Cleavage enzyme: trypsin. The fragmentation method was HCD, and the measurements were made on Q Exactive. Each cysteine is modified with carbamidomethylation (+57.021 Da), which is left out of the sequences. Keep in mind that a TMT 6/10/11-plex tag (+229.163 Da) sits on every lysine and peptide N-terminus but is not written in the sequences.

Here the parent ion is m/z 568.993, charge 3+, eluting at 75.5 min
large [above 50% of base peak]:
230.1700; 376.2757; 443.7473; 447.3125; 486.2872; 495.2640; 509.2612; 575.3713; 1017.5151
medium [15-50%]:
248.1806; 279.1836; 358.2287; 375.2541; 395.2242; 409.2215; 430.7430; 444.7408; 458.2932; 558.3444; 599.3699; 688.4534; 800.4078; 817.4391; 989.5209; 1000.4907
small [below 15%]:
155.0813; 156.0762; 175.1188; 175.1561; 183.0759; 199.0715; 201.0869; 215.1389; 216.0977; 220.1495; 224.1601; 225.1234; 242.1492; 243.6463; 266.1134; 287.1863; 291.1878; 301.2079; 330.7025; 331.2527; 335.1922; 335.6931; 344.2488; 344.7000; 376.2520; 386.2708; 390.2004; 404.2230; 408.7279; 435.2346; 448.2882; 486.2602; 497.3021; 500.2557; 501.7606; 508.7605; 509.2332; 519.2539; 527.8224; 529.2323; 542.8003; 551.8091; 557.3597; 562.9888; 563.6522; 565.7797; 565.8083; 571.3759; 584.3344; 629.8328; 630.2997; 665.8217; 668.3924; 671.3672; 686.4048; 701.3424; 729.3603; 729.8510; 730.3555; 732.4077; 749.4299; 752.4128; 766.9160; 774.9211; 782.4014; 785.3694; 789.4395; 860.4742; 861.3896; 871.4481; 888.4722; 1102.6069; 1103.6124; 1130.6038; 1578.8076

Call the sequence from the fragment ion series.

Precursor m/z = 568.993, charge = 3+, neutral mass = 1703.957 Da.

y ladder, starting at 19.018 for water plus a proton, read from the C-terminus:
y1 376.2757: +357.2579 = K(+229.16)
y2 447.3125: +71.0368 = A
y3 575.3713: +128.0588 = Q
y4 688.4534: +113.0821 = L/I
Beyond the last y ion, up to the whole peptide (MH+): 1016.51 = a stretch of undetermined residues

b ions in order from the N-terminus, measured from a proton (1.007):
b1 386.2708: +385.2635 = R with the terminal +229.16
b ion 817.4391: +431.1683 = a stretch of undetermined residues
b ion 888.4722: +71.0331 = A
b ion 1017.5151: +129.0429 = E
b ion 1130.6038: +113.0887 = L/I
Whole peptide (MH+, less water) minus the last b ion: 556.35 = a stretch of undetermined residues

Partial sequence: R[431.1683]AELQAK. Leu and Ile weigh the same, so both are written L.

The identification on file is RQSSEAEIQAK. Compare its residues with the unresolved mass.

- QSSE: calculated 431.165, observed 431.1683
Peptide mass: 1703.957 Da (calculated).

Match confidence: confident, 99%
Fragment matches:
| m/z | ion |
|---|---|
| 376.2757 | y1 |
| 447.3125 | y2 |
| 224.1601 | y2++ |
| 575.3713 | y3 |
| 688.4534 | y4 |
| 386.2708 | b1 |
| 344.7000 | b4++ |
| 817.4391 | b5 |
| 409.2215 | b5++ |
| 888.4722 | b6 |
| 444.7408 | b6++ |
| 1017.5151 | b7 |
| 509.2612 | b7++ |
| 1130.6038 | b8 |
| 565.8083 | b8++ |
| 629.8328 | b9++ |
| 557.3597 | y3-H2O |
| 558.3444 | y3-NH3 |
| 497.3021 | b2-NH3 |
| 584.3344 | b3-NH3 |
| 671.3672 | b4-NH3 |
| 335.6931 | b4-H2O++ |
| 800.4078 | b5-NH3 |
| 871.4481 | b6-NH3 |
| 1000.4907 | b7-NH3 |
| 500.2557 | b7-H2O++ |
| 789.4395 | a5 |
| 860.4742 | a6 |
| 989.5209 | a7 |
| 1102.6069 | a8 |
| 562.9888 | precursor-H2O+++ |
| 183.0759 | internal EA-H2O |
| 201.0869 | internal EA |
| 216.0977 | internal QS |
| 242.1492 | internal IQ |
| 230.1700 | cleaved tag |